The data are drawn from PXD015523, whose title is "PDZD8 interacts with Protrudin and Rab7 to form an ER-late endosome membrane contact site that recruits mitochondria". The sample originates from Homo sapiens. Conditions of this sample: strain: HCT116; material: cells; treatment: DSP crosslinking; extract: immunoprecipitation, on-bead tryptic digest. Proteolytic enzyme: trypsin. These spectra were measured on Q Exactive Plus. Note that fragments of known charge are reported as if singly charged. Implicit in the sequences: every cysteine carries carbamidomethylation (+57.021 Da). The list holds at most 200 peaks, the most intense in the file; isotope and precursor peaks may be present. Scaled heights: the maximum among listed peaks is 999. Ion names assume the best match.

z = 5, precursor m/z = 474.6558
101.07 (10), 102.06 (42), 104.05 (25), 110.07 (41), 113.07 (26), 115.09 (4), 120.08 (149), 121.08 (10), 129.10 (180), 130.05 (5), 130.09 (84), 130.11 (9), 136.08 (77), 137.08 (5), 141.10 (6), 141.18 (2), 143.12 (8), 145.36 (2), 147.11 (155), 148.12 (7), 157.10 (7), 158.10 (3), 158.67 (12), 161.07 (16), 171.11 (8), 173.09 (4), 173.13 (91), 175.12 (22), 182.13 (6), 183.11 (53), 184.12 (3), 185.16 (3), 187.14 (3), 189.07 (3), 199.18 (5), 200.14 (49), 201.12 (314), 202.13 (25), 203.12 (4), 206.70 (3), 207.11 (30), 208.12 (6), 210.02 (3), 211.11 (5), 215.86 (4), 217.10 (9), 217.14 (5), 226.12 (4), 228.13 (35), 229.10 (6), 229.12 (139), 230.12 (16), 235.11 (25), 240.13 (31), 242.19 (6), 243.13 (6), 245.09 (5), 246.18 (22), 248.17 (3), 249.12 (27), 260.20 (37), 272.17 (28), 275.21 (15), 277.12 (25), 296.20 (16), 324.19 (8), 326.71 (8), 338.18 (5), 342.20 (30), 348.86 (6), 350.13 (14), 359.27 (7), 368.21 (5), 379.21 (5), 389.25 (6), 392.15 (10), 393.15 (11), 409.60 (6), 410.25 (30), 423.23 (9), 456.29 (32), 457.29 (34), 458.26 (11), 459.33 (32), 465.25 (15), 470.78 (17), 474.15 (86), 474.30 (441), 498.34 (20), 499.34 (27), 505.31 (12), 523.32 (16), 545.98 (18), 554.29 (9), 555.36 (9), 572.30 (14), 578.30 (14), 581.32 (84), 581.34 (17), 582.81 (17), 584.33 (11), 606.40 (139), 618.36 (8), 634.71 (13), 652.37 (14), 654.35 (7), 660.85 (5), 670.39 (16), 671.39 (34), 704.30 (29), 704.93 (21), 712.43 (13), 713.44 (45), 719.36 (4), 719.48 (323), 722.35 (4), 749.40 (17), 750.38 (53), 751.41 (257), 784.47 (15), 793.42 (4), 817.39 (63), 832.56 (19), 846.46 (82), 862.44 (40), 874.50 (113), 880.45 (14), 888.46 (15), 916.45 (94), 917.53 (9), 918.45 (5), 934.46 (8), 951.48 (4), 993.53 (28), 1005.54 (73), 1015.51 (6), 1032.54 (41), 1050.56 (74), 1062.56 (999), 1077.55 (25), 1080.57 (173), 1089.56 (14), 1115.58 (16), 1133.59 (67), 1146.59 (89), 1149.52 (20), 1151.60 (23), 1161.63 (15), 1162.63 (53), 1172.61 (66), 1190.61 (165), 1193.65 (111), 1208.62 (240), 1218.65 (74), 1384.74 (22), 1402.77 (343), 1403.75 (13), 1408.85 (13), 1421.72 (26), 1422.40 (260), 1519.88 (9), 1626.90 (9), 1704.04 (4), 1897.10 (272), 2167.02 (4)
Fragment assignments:
147.11,y1 +K
246.18,y2 +V
359.27,y3 +L
874.50,y7
1005.54,y8 +M
1062.56,y9 +G
1161.63,y10 +V
581.32,y10 2+
1218.65,y11 +G
423.23,y19 5+
1050.56,b9
1151.60,b10 +T
1208.62,b11 +G
654.35,b12 2+ +V
129.10,y1-H2O
130.09,y1-NH3
240.13,b2-H2O
917.53,b8-H2O
1032.54,b9-H2O
1133.59,b10-H2O
1190.61,b11-H2O
102.06,a1
324.19,int(ELV-H2O)
342.20,int(ELV)
104.05,imm. M
110.07,imm. H
130.11,y1-H2O iso1
148.12,y1 iso1
Peptide: EKNLLHVTDTGVGMTREELVK
Match probability: 90%
Other candidates: n/a
Mods: none
Molecular formula: C101H173N29O34S
Calculated monoisotopic mass: 2368.2420 Da
Error: +0.2 ppm
Intensity explained: 33%
Source protein: Endoplasmin (HSP90B1, P14625)
Organism: Homo sapiens
Precursor neutral mass: 2368.243 Da
Order taken from the database: E1-K2, N3-D9, T15-E18